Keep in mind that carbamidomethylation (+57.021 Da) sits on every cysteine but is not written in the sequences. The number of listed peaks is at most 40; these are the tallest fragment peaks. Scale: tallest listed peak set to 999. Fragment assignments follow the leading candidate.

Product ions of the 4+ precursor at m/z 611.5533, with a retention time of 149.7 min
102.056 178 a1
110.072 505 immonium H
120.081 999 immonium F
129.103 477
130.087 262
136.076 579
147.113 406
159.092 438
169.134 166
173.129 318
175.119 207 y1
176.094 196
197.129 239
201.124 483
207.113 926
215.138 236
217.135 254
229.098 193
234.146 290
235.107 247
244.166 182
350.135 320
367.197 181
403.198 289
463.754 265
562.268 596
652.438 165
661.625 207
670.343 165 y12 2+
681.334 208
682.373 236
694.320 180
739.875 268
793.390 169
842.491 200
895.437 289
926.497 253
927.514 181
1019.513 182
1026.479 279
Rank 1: ESPFSTSASPLLSGSQHFDVPPR, low
Precursor neutral mass: 2442.184 Da

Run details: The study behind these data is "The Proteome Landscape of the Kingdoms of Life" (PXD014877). Automated in-StageTip (PreOmics iST) lysis, reduction and alkylation at 95 °C, trypsin/LysC digestion; eukaryotic peptides fractionated into 8 high-pH reversed-phase fractions; nanoLC on uPAC micropillar columns, label-free DDA on Q Exactive HF-X. Recorded for this sample: organism: Gallus gallus; fraction: high-pH fraction 7. Peptides were generated by digestion with trypsin. The fragments were produced by HCD.